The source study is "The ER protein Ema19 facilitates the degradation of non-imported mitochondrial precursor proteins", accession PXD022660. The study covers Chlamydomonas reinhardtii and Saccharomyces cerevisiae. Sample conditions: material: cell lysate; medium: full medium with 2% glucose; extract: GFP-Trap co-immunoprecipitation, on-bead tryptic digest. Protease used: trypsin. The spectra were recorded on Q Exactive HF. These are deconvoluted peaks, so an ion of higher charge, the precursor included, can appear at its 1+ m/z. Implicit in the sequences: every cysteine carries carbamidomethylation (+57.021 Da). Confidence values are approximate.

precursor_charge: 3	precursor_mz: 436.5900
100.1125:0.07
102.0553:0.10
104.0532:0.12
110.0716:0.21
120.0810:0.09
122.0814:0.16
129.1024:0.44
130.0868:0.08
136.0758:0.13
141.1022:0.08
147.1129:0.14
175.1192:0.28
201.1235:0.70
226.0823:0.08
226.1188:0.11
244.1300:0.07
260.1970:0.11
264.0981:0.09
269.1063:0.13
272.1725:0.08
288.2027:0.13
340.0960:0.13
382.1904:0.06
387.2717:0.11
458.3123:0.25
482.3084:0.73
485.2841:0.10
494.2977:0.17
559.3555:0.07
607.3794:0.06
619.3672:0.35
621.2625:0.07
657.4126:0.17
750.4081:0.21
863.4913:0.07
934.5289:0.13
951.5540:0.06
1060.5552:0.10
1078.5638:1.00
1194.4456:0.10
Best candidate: DKITDKIAYLK
Posterior probability: 90%
Elemental formula: C60H102N14O18; Calculated monoisotopic mass: 1306.7497 Da; Intensity explained: 20%; Cleavages seen: 6 of 10; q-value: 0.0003; Source protein: Sphingolipid long chain base-responsive protein PIL1 (PIL1, P53252); Location: 147-157; Species: Saccharomyces cerevisiae; Measured neutral mass: 1306.748 Da; Order not fixed by the main ion series: D1-K2, T4-K6, A8-Y9
Fragment annotation:
y1-H2O: 129.1024
y4: 494.2977
y1: 147.1129
y8-NH3: 934.5289
Y immonium: 136.0758
b2-H2O: 226.1188
y2: 260.1970
y1-NH3: 130.0868
b2: 244.1300
y5: 607.3794
y8: 951.5540